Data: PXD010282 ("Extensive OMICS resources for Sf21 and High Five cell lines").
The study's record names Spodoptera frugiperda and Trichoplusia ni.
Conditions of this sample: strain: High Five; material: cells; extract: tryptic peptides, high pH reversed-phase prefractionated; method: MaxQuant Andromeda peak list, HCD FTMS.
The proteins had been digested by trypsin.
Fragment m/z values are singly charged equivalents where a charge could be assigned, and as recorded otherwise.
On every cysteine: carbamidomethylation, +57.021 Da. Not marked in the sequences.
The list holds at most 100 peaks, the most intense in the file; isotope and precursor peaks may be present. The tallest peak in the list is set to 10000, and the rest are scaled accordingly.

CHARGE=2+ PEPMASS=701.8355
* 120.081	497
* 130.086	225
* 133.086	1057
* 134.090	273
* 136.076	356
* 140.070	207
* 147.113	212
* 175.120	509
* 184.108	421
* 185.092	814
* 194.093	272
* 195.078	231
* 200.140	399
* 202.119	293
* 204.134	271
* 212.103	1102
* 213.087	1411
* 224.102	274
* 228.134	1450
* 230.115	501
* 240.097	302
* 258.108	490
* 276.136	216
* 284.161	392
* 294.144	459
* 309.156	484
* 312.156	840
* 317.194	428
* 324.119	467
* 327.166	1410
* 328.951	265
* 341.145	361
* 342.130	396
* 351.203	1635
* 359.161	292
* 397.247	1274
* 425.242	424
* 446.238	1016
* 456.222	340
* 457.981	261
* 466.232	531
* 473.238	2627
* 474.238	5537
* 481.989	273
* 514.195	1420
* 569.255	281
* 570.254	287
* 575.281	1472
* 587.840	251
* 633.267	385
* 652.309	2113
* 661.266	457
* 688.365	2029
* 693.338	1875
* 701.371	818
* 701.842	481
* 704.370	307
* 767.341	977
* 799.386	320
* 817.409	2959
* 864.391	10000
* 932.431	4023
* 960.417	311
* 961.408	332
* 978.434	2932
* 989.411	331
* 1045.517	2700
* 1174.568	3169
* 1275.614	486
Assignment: (-17.03)-QSIINPDWDFGK
Probability correct: 0.99
Precursor mass error: -0.0 ppm
Intensity explained: 36%
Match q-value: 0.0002
Measured neutral mass: 1401.656 Da
Order not fixed by the main ion series: Q1-I3
Fragment annotation: y1 (147.113), y2 (204.134), y3 (351.203), y4 (466.232), y5 (652.309), y6 (767.341), y7 (864.391), y8 (978.434), b3 (312.156), b4 (425.242), y1-NH3 (130.086), y8-H2O (960.417), y8-NH3 (961.408), b3-H2O (294.144), a3 (284.161), a4 (397.247), precursor++ (701.842), internal PDWD (514.195), internal PDWDF (661.266), imm(F) (120.081)